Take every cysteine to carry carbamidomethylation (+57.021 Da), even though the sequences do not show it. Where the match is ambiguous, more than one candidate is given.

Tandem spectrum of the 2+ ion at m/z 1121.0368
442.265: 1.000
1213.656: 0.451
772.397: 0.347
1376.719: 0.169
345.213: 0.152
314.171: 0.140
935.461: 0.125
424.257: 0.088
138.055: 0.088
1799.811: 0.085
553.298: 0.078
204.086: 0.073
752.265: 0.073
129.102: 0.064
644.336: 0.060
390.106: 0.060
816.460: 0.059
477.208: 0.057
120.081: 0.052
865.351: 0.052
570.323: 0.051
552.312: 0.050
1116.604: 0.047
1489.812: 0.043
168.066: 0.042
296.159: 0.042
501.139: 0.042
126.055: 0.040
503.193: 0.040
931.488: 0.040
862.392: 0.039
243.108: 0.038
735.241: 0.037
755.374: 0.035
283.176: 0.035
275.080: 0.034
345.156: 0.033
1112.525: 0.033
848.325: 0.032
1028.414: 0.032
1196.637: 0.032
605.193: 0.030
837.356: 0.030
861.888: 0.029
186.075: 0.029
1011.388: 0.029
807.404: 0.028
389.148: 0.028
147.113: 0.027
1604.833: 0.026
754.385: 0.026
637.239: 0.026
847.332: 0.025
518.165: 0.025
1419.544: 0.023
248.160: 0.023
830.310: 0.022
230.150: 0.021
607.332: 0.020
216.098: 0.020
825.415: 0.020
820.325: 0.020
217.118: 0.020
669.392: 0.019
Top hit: FSQNCDIYPGKDFVQPPTK
Assignment confidence: near certain
Mods: only the fixed ones; Formula: C101H149N25O31S; Error: +0.8 ppm; Matched intensity: 74%; Source protein: Kininogen-1 (KNG1, P01042); Organism: Homo sapiens; Precursor neutral mass: 2240.059 Da
What each peak is: y1 (147.113); y2 (248.160); y3 (345.213); y4 (442.265); y5 (570.323); y6 (669.392); y7 (816.460); y8 (931.488); y10 (1116.604); y11 (1213.656); y11 2+ (607.332); y12 (1376.719); y13 (1489.812); y14 (1604.833); b4 (477.208); b5 (637.239); b6 (752.265); b7 (865.351); b8 (1028.414); b15 (1799.811); y1-H2O (129.102); y2-H2O (230.150); y4-H2O (424.257); y5-H2O (552.312); y5-NH3 (553.298); y11-NH3 (1196.637); b3-H2O (345.156); b6-NH3 (735.241); b7-H2O (847.332); b7-NH3 (848.325); b8-NH3 (1011.388); a7 (837.356); precursor-NH3 2+ (1112.525); internal SQ (216.098); internal QN (243.108); internal NC (275.080); internal PGK (283.176); internal PPT (296.159); internal CDI (389.148); internal NCD (390.106); internal NCDI (503.193); internal QNCD (518.165); internal PGKDFV (644.336); imm F (120.081)

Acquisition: Source species: Homo sapiens. The study characterises the normal human urinary proteome and endogenous peptidome as a reference for biomarker discovery. Urine from six healthy individuals was separated by ultrafiltration into a protein fraction and an endogenous peptide fraction, which were each fractionated and analysed by LC-MS/MS in duplicate injections. The sample: material: urine; clinical group: healthy; extract: protein fraction (ultrafiltration retentate, digested); fraction: fraction 6; method: LC-MS/MS, Q Exactive. For these spectra the fragmentation method was HCD.